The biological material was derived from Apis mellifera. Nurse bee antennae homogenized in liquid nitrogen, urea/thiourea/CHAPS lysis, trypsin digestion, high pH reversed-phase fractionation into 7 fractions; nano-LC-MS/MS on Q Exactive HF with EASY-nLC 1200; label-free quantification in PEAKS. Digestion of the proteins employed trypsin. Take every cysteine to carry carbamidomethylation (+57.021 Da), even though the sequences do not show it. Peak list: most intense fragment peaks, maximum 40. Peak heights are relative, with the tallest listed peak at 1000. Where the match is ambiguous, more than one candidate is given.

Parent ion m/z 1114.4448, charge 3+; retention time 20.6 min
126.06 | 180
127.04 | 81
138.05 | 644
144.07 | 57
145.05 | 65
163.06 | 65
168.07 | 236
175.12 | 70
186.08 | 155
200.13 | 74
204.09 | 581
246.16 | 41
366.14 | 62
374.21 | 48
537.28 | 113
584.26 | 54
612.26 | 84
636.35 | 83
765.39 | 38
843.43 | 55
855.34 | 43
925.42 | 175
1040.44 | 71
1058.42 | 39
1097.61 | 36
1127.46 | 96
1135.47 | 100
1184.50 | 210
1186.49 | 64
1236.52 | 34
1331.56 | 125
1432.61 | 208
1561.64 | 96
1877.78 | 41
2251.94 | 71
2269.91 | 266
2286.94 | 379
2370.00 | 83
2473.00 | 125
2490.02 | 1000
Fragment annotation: 175.12 y1 +R, 246.16 y2 +A, 374.21 y3 +Q, 537.28 y4 +Y, 636.35 y5 +V, 765.39 y6 +E, 925.42 y7 +C, 1040.44 y8 +D, 1184.50 y10 +GS, 1331.56 y11 +F, 1432.61 y12 +T, 1561.64 y13 +E, 612.26 b5, 855.34 b7 +NE, 584.26 a5, 138.05 HexNAc fragment, 144.07 HexNAc fragment, 168.07 HexNAc-2H2O, 186.08 HexNAc-H2O, 204.09 HexNAc, 366.14 HexHexNAc, 2286.94 Y0, 2490.02 Y1
Best candidate: VCTNHN(+1054.37)ETFGSDCEVYQAR - fairly high, 90%
Elemental formula: C133H205N31O65S2 | Backbone bonds with an ion: 13 of 18 | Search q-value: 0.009 | Protein match: SPARC (LOC408937, A0A7M7GQ39) | Species: Apis mellifera | Observed mass: 3340.313 Da | Stretches of unproven order: V1-H5, G10-S11